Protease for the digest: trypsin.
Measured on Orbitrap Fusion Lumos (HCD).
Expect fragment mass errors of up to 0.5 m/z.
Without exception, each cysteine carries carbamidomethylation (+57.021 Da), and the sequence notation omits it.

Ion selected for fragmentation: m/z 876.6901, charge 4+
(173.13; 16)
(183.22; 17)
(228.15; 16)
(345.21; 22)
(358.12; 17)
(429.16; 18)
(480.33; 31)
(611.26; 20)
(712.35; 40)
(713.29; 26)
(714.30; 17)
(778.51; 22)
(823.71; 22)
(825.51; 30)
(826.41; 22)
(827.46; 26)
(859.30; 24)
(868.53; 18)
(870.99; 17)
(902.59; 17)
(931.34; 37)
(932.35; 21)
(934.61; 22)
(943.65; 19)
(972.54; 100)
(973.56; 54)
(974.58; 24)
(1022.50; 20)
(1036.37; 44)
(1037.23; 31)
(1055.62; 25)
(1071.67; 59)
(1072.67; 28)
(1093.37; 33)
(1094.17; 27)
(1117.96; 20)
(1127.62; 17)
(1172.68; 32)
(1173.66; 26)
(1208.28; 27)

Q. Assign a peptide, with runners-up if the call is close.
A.
  LNVKNEELDAMMKEASGPINFTVFLTMFGEK (0.99)

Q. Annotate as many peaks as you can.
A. 480.33 y4; 611.26 y5; 712.35 y6; 825.51 y7; 972.54 y8; 1071.67 y9; 1172.68 y10; 827.46 b7; 1055.62 b9; 823.71 b14++; 859.30 b15++; 902.59 b16++; 931.34 b17++; 1036.37 b19++; 1093.37 b20++; 778.51 b21+++; 1208.28 b22-H2O++; 228.15 b2 or b4++; 973.56 y8 iso1; 1072.67 y9 iso1; 1173.66 y10 iso1